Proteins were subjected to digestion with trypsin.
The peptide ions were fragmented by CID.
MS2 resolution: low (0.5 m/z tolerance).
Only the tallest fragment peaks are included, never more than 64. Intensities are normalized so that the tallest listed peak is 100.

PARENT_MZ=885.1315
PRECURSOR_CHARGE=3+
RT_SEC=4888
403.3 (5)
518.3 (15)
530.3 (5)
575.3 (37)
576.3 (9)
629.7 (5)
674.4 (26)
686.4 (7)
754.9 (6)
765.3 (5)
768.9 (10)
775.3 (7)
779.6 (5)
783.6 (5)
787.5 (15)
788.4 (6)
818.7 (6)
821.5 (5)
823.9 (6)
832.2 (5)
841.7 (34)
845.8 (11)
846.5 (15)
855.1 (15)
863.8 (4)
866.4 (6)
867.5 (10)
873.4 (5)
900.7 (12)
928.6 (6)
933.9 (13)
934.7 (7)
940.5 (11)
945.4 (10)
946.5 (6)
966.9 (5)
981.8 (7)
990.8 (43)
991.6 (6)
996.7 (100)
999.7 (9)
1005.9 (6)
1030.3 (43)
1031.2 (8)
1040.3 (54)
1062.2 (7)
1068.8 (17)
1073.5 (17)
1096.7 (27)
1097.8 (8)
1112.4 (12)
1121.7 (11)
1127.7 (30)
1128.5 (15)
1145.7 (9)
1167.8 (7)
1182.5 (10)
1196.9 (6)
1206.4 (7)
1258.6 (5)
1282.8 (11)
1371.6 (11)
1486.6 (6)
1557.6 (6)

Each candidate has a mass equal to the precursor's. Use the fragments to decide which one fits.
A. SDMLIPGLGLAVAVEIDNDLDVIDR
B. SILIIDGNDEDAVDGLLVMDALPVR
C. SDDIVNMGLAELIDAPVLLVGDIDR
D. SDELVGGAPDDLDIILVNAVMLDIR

Answer: C
b and y ions matched in the spectrum: 5 for A, 2 for B, 25 for C and 2 for D.

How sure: firm, 99%
Interpreted peaks: 403.3 y3; 518.3 y4; 575.3 y5; 674.4 y6; 787.5 y7; 900.7 y8; 999.7 y9; 1096.7 y10; 1167.8 y11; 1282.8 y12; 754.9 y14²⁺; 855.1 y16²⁺; 940.5 y18²⁺; 1005.9 y19²⁺; 1112.4 y21²⁺; 530.3 b5; 775.3 b7; 945.4 b9; 1145.7 b11; 1258.6 b12; 1371.6 b13; 686.4 b13²⁺; 1486.6 b14; 779.6 b15²⁺; 933.9 b18²⁺; 990.8 b19²⁺; 1040.3 b20²⁺; 1068.8 b21²⁺; 1182.5 b23²⁺; 996.7 y19-H2O²⁺; 576.3 y5 13C; 788.4 y7 13C; 946.5 b9 13C; 1097.8 y10 13C